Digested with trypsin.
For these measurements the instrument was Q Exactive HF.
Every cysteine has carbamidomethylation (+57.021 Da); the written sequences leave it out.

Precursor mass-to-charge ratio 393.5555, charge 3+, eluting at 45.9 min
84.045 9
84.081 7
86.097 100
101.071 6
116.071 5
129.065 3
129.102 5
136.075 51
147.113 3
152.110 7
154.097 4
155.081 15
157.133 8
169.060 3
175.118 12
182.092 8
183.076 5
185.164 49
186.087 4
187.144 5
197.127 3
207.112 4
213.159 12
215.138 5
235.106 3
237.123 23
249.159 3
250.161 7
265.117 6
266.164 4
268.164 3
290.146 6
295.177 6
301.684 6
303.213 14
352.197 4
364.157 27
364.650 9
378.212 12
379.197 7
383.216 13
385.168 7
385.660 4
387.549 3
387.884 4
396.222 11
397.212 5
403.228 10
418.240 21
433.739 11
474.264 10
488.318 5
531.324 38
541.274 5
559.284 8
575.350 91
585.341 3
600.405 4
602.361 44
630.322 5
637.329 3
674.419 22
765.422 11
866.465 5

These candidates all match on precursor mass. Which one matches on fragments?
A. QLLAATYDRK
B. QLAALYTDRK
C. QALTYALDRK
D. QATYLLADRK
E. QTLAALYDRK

QALTYALDRK, choice C.

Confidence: near certain
Labelled peaks: immonium Q-NH3 = 84.045 | immonium K-NH3 = 84.081 | immonium L/I = 86.097 | a1 = 101.071 | y1-H2O = 129.102 | immonium Y = 136.075 | y1 = 147.113 | y2^2 = 152.110 | b2-H2O = 182.092 | b2-NH3 = 183.076 | int LT-CO = 187.144 | int LT-H2O = 197.127 | int YA-CO = 207.112 | int LT = 215.138 | int YA = 235.106 | int TY-CO = 237.123 | int TY = 265.117 | y4^2 = 266.164 | b3-H2O = 295.177 | y5^2 = 301.684 | y2 = 303.213 | y6^2 = 383.216 | precursor-H2O^3 = 387.549 | precursor-H2O^3 M+1 = 387.884 | b4-H2O = 396.222 | y3 = 418.240 | y7^2 = 433.739 | y4 = 531.324 | b5-H2O = 559.284 | y5 = 602.361 | b6-H2O = 630.322 | y6 = 765.422 | y7 = 866.465